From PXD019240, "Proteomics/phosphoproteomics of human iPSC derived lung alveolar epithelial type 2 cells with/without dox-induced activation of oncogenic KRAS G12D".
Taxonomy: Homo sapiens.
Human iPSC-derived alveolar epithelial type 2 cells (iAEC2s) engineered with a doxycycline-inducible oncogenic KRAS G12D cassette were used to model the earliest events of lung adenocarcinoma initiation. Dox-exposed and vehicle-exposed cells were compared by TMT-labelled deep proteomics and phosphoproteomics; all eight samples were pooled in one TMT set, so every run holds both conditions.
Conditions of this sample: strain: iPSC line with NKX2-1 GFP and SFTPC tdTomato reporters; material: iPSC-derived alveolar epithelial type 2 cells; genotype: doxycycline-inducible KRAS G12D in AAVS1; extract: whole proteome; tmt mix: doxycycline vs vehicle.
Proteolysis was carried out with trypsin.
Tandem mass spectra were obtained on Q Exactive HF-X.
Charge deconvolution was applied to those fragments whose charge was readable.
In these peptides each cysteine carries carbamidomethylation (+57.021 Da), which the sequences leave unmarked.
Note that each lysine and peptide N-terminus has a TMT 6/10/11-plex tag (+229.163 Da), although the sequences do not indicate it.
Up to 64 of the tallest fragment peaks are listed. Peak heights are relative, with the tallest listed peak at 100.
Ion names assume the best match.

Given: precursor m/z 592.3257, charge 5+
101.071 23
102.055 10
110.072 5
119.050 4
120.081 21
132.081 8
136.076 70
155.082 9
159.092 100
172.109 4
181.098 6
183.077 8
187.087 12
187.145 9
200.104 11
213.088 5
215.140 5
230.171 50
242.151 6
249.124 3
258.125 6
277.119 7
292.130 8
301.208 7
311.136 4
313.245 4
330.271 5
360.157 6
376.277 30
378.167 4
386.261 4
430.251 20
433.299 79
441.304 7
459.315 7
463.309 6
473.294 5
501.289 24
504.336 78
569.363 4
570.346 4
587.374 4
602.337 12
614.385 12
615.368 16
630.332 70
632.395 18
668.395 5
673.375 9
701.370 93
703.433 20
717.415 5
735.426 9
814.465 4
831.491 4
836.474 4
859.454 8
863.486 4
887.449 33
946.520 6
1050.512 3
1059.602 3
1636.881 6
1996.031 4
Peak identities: 101.071 (imm(Q)) | 102.055 (imm(E)) | 120.081 (imm(F)) | 136.076 (imm(Y)) | 159.092 (imm(W)) | 172.109 (internal QA-CO) | 187.145 (internal TL-CO) | 200.104 (internal QA) | 215.140 (internal TL) | 230.171 (tag ion) | 242.151 (internal LQ) | 249.124 (internal FE-CO) | 258.125 (internal AW) | 277.119 (internal FE) | 292.130 (internal YQ) | 301.208 (b(1)) | 360.157 (internal FET-H2O) | 376.277 (y(1)) | 378.167 (internal FET) | 430.251 (b(2)) | 433.299 (y(2)) | 441.304 (internal TK-H2O) | 459.315 (internal TK) | 473.294 (a(3)) | 501.289 (b(3)) | 504.336 (y(3)) | 569.363 (internal QTK-H2O) | 587.374 (internal QTK) | 602.337 (a(4)) | 614.385 (y(4)-H2O) | 615.368 (y(4)-NH3) | 630.332 (b(4)) | 632.395 (y(4)) | 673.375 (a(5)) | 701.370 (b(5)) | 703.433 (y(5)) | 735.426 (internal TKFE) | 814.465 (y(6)-NH3) | 831.491 (y(6)) | 859.454 (a(6)) | 887.449 (b(6)) | 1050.512 (b(7)) | 1636.881 (b(10)) | 1996.031 (b(13)-H2O)
Interpretation: AEAEAWYQTKFETLQAQAGK
Conf.: 0.99
Other possibilities: none
Mass error: +0.6 ppm; Bonds covered: 14 of 19; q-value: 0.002; Protein: Keratin, type II cytoskeletal 7 (KRT7, P08729); Species: Homo sapiens; Observed mass: 2956.592 Da